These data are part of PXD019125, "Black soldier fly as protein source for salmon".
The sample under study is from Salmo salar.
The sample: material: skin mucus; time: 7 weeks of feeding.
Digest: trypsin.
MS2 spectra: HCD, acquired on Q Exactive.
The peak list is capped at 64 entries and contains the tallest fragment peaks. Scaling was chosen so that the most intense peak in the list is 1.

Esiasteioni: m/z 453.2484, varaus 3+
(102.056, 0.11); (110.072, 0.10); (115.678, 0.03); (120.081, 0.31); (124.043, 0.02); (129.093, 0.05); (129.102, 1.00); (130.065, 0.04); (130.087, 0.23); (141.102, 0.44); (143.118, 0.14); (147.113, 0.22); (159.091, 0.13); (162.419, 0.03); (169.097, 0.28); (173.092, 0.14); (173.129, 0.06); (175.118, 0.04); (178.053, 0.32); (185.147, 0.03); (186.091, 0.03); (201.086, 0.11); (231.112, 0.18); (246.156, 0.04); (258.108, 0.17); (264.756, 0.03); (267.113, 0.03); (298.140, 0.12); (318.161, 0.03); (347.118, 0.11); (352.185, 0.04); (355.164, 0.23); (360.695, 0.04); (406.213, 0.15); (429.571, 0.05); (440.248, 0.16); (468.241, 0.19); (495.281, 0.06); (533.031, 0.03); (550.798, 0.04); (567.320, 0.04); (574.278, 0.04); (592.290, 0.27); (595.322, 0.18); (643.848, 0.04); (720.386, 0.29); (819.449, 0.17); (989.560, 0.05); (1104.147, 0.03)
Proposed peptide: APAEGIVKWC[+57.0215]VK (very high, 99%)
PTMs: carbamidomethylation on C10
Molecular formula: C62H100N16O16S
Error: +0.7 ppm
Share of listed intensity explained: 68%
Bonds covered: 8 of 11
Termini: one end was not made by the enzyme
Stretches of unproven order: A3-E4, G5-I6, C10-V11
Fragment matches: 147.113 [y_1], 406.213 [y_3], 592.290 [y_4], 720.386 [y_5], 360.695 [y_5^2], 819.449 [y_6], 989.560 [y_8], 495.281 [y_8^2], 595.322 [y_10^2], 643.848 [y_11^2], 429.571 [y_11^3], 169.097 [b_2], 129.102 [y_1-18], 130.087 [y_1-17], 574.278 [y_4-18], 352.185 [y_5-17^2], 550.798 [y_9-18^2], 141.102 [a_2], 258.108 [internal-AEG], 298.140 [internal-PAE], 355.164 [internal-PAEG], 468.241 [internal-PAEGI], 102.056 [immonium E], 159.091 [immonium W]